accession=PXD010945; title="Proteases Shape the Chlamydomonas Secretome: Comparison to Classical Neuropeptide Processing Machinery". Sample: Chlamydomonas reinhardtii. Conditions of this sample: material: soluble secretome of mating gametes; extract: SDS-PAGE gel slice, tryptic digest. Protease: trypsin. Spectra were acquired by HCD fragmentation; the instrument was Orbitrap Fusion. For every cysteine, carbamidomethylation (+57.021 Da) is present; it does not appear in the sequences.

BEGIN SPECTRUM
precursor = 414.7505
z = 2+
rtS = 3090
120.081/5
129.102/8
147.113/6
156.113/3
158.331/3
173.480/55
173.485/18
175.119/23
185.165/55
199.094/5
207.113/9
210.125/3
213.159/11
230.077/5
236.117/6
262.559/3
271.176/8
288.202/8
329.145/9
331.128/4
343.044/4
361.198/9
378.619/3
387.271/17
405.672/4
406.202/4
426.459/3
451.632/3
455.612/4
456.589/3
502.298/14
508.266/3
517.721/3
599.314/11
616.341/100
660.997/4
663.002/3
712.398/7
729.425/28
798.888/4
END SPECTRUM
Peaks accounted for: 616.341 = y_5; 185.165 = a_2; 729.425 = y_6; 175.119 = y_1; 387.271 = y_3; 502.298 = y_4; 599.314 = y_5-NH3; 213.159 = b_2; 329.145 = NDV internal; 288.202 = y_2; 271.176 = y_2-NH3; 712.398 = y_6-NH3; 230.077 = ND internal
Possible peptides: {"VLNDVIR": "99%"}
Modified residues: none
Molecular formula: C36H65N11O11
Theoretical neutral mass: 827.4865 Da
Precursor error: -0.1 ppm
Explained intensity: 62%
Bonds covered: 6 of 6
Taxon: Chlamydomonas reinhardtii